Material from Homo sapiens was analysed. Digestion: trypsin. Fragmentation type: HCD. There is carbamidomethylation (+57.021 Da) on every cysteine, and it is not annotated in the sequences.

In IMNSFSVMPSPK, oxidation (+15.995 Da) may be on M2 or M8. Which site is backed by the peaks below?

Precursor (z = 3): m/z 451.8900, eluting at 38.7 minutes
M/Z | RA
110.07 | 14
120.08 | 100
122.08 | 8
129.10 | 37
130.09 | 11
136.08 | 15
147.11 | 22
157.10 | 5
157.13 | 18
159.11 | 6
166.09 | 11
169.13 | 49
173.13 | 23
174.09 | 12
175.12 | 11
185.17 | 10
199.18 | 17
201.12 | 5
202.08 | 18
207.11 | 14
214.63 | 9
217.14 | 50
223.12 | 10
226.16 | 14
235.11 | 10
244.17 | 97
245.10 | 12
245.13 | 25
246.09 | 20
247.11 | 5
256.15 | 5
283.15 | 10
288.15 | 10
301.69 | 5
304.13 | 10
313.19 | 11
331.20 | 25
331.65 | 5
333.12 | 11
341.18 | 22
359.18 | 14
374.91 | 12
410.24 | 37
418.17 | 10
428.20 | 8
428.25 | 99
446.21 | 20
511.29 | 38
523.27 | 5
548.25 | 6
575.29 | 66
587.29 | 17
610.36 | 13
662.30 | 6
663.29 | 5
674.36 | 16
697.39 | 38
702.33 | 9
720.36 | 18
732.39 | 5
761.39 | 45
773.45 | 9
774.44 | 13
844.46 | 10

M8 is the modified position, so the peptide reads IMNSFSVM(+15.99)PSPK. Compatible with b2 at 245.13, y5 at 575.29 and y7 at 761.39: M8. Not compatible: M2.

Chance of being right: 0.99
Assigned peaks: [(120.08, "imm. F"), (129.10, "y1-H2O"), (130.09, "y1-NH3"), (147.11, "y1"), (157.10, "y3-H2O^2"), (174.09, "int. NS-CO"), (202.08, "int. NS"), (207.11, "int. SF-CO"), (214.63, "y4^2"), (217.14, "a2"), (226.16, "y2-H2O"), (235.11, "int. SF"), (244.17, "y2"), (245.10, "int. M(+15.99)P"), (245.13, "b2"), (246.09, "int. MN"), (247.11, "int. VM(+15.99)"), (256.15, "y5-CH4SO^2"), (288.15, "y5^2"), (313.19, "y3-H2O"), (331.20, "y3"), (333.12, "int. MNS"), (359.18, "b3"), (410.24, "y4-H2O"), (428.20, "b4-H2O"), (428.25, "y4"), (446.21, "b4"), (511.29, "y5-CH4SO"), (575.29, "y5"), (610.36, "y6-CH4SO"), (662.30, "b6-H2O"), (663.29, "b6-NH3"), (674.36, "y6"), (697.39, "y7-CH4SO"), (761.39, "y7"), (844.46, "y8-CH4SO")]